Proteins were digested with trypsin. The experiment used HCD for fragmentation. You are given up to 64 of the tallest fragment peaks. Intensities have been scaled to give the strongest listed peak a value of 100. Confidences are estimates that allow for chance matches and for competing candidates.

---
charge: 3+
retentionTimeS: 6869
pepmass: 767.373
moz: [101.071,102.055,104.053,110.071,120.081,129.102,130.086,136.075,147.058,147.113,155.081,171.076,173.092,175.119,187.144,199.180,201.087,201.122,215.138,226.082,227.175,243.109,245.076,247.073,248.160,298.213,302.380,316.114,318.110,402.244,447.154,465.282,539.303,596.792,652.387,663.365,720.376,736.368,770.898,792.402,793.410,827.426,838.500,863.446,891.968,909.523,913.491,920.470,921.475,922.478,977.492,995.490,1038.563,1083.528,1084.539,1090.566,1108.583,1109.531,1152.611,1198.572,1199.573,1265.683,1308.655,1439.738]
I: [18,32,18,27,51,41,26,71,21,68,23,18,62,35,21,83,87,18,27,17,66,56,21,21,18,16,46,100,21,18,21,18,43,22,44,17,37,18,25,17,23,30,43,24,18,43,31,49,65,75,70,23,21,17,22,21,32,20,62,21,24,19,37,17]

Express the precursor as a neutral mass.
From (m/z − 1.00728) × 3 we get 2299.097 Da.

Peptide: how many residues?
Length: 20 residues.

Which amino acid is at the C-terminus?
R, arginine.

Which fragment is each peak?
102.055 imm E
104.053 imm M
110.071 imm H
173.092 a2+
175.119 y1+
201.087 b2+
316.114 b3+
318.110 internal-DMA
402.244 y3+
447.154 b4+
539.303 y4+
652.387 y5+
720.376 y12++
770.898 y13++
891.968 y15++
909.523 y8+
1038.563 y9+
1152.611 y10+
1265.683 y11+
1439.738 y12+

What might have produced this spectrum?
{"AEDMAELTC(pam)LNEASVLHNLR": "probable, 90%"}

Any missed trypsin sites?
Missed sites: 0.

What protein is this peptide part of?
Myosin-14 (Myh14, Q6URW6, Mus musculus), residues 103 to 122; it is shared, with other genes numbering 1.

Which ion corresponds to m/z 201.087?
That's b2+ at m/z 201.087, in other words the first 2 residues (AE), charge 1+.

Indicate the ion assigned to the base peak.
The signal at m/z 316.114 corresponds to b3+, namely the first 3 residues (AED), charge 1+.